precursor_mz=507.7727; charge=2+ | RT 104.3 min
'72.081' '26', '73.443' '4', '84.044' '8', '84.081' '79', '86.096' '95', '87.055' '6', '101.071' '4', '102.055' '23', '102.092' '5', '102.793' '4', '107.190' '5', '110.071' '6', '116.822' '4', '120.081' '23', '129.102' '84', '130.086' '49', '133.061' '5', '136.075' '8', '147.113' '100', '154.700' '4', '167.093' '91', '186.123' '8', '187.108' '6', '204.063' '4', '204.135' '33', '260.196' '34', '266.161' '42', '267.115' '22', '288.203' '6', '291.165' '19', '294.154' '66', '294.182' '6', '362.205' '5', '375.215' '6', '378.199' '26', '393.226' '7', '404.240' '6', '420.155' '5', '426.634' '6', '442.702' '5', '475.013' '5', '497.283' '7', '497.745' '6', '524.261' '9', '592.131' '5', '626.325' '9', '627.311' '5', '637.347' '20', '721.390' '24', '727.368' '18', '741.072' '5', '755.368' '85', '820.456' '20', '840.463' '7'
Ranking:
  H[Carbamidomethyl]VVMISSGK, probability 0.55
  [Carbamidomethyl]-HVVMISSGK, probability 0.35
The fragments leave the site open.
Protein match: Iron-sulfur cluster carrier protein (mrp, O24999)
Protein positions: 98-106
Precursor neutral mass: 1013.531 Da
Fragment ions for the first candidate: 147.113 -> y1; 204.135 -> y2; 291.165 -> y3; 378.199 -> y4; 721.390 -> y7; 820.456 -> y8; 294.154 -> b2; 393.226 -> b3; 524.261 -> b4; 637.347 -> b5; 129.102 -> y1-H2O; 130.086 -> y1-NH3; 186.123 -> y2-H2O; 187.108 -> y2-NH3; 375.215 -> b3-H2O; 167.093 -> a1; 266.161 -> a2; 72.081 -> immonium V; 84.081 -> immonium K-NH3; 86.096 -> immonium L/I; 110.071 -> immonium H

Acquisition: The peptides result from digestion with trypsin.